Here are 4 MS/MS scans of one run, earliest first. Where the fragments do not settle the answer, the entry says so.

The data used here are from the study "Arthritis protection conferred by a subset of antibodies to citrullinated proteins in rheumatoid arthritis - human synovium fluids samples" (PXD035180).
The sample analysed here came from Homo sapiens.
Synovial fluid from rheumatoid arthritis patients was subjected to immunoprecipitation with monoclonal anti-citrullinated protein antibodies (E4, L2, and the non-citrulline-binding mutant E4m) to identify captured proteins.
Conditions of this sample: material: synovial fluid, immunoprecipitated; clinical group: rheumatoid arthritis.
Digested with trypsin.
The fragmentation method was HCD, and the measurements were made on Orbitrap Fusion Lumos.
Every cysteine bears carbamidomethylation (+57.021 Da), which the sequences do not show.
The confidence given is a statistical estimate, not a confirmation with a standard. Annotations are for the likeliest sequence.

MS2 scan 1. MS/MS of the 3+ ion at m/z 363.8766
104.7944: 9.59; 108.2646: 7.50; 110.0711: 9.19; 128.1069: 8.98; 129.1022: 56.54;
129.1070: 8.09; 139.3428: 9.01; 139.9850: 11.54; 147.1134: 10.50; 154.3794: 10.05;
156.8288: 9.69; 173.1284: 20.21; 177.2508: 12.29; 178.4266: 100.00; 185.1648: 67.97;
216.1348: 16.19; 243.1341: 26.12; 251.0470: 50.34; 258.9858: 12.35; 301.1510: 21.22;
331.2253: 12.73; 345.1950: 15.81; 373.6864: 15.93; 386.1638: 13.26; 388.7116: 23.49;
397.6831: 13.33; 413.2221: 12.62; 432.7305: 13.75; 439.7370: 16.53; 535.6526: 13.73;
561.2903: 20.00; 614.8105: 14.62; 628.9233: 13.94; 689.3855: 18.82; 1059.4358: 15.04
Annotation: nothing assigned
Best hit: unidentified

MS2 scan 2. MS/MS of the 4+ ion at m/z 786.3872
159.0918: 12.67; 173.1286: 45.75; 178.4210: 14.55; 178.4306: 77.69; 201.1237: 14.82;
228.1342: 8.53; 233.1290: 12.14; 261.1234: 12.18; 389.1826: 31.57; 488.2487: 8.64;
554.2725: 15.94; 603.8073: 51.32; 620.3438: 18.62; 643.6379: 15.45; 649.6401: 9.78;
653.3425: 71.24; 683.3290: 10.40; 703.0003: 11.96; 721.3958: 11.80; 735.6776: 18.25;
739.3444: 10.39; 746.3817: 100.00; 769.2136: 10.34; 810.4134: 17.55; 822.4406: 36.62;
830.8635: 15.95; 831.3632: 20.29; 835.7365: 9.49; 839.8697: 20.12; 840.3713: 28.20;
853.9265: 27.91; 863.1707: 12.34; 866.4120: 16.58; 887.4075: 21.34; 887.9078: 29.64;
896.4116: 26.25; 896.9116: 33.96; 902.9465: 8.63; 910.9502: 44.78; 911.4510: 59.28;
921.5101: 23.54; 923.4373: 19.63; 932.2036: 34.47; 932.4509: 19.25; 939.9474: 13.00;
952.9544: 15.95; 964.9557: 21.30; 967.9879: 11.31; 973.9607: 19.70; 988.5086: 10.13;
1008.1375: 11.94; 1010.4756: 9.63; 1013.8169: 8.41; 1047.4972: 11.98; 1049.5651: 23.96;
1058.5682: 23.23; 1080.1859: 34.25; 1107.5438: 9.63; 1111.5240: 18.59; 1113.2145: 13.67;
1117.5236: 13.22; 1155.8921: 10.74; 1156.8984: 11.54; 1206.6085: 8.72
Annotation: 620.3438 -> y6; 721.3958 -> y7 +T; 822.4406 -> y8 +T; 921.5101 -> y9 +V; 1049.5651 -> y10 +Q; 866.4120 -> b14++; 923.4373 -> b15++ +N; 973.9607 -> b16++ +T; 649.6401 -> b16+++; 1047.4972 -> b17++ +F; 1111.5240 -> b18++ +Q; 964.9557 -> b16-H2O++
Best hit: ERAQKVVTFCDYAYNTFQVTTGGM[+15.9949]VLK
Assignment confidence: high, 90%
Bond coverage: 8 of 26
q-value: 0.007
From protein: Complement C1q subcomponent subunit B (C1QB, P02746)

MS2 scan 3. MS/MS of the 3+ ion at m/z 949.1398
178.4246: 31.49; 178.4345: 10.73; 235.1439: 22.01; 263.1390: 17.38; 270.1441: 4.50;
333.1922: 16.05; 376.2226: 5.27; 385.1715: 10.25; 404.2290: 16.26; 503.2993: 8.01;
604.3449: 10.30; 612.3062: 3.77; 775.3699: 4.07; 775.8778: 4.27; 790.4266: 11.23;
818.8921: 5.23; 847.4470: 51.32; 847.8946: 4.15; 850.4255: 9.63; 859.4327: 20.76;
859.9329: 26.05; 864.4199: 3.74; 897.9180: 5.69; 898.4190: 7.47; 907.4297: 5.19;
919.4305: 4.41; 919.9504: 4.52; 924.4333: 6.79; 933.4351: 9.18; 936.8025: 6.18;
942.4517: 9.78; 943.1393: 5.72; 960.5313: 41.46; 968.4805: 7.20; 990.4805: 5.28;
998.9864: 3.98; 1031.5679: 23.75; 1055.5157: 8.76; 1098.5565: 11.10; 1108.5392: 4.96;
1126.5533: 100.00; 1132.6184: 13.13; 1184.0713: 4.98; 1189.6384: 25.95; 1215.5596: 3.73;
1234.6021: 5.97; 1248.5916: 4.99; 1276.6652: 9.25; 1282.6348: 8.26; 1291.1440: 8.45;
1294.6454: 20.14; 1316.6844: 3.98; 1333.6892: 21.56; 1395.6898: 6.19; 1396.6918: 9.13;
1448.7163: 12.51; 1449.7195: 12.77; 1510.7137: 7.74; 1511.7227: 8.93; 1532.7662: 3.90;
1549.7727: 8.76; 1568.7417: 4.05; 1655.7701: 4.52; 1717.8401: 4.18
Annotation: nothing assigned
Best hit: unidentified
Several fragments fit a peptide of similar m/z: YVLTGRYDSAPATDGSGTALGWTVAWK [z=3] - 263.1390 -> b2; 333.1922 -> y2; 376.2226 -> b3; 404.2290 -> y3; 503.2993 -> y4; 604.3449 -> y5; 790.4266 -> y6; 847.4470 -> y7; 960.5313 -> y8; 968.4805 -> b8; 1031.5679 -> y9; 1055.5157 -> b9; 1126.5533 -> b10; 1132.6184 -> y10; 1189.6384 -> y11; 1276.6652 -> y12; 1294.6454 -> b12; 1333.6892 -> y13; 1395.6898 -> b13; 1448.7163 -> y14; 1510.7137 -> b14; 1549.7727 -> y15

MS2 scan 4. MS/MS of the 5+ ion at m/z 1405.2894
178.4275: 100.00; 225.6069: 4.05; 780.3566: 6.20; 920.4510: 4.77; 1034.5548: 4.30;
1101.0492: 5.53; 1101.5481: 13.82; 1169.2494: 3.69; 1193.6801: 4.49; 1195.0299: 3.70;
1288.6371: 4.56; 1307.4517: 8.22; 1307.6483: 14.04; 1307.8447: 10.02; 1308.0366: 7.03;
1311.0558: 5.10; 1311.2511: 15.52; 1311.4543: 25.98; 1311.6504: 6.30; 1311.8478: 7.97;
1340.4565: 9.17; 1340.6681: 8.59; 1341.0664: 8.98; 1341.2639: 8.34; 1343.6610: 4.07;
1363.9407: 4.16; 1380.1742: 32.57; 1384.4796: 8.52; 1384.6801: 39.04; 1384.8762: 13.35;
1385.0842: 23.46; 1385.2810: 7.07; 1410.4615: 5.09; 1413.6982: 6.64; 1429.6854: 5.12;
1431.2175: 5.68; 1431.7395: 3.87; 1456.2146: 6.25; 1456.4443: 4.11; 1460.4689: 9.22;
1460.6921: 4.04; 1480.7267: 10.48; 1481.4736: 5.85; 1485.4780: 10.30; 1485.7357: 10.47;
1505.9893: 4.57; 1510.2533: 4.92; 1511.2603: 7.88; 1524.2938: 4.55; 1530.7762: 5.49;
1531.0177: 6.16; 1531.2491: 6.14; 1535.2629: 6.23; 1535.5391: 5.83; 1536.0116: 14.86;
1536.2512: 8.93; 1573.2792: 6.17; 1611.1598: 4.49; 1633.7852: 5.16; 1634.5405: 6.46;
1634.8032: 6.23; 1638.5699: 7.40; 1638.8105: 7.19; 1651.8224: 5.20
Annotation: nothing assigned
Best hit: not identified